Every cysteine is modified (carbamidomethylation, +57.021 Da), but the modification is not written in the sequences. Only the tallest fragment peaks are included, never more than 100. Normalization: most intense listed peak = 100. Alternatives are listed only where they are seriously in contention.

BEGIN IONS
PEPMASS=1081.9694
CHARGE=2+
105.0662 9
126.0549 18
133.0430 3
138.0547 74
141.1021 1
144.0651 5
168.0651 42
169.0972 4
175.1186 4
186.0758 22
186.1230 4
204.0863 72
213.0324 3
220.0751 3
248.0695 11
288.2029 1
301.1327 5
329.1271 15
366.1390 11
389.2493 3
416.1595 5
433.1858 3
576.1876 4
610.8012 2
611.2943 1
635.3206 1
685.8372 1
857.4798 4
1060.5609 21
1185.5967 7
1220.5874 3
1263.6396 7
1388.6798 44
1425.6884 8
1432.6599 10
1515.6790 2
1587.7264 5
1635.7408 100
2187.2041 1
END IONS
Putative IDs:
* SCPACPGSN[+730.2644]ITIR, strong
Formula: C85H143N21O40S2
Monoisotopic mass: 2161.9243 Da
Explained intensity: 74%
Source protein: Myeloperoxidase (MPO, P05164)
Species: Homo sapiens
Order taken from the database: S1-C2, P3-A4, P6-I10
Interpreted peaks: y1 at 175.1186, y2 at 288.2029, y3 at 389.2493, y8 at 857.4798, y11 at 1185.5967, b2 at 248.0695, b4 at 416.1595, b5 at 576.1876, a2 at 220.0751, HexNAc fragment oxonium at 138.0547, HexNAc fragment oxonium at 144.0651, HexNAc-2H2O oxonium at 168.0651, HexNAc-H2O oxonium at 186.0758, HexNAc oxonium at 204.0863, HexHexNAc oxonium at 366.1390, Y0 at 1432.6599, Y1 at 1635.7408, PA-CO internal at 141.1021, PA internal at 169.0972, CPA internal at 329.1271, Imm-C(cam) at 133.0430

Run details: The sample comes from Homo sapiens. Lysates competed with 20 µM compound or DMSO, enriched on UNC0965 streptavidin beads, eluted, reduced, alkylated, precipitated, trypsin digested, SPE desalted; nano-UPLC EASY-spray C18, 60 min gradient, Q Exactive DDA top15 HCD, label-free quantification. The sample: strain: peripheral blood mononuclear cells; material: whole cell lysate; extract: affinity pull-down on immobilised UNC0965 (biotinylated UNC0638). The digestion used trypsin. These spectra were measured on Q Exactive. Where isotope peaks gave a fragment's charge, it was converted to its singly charged m/z.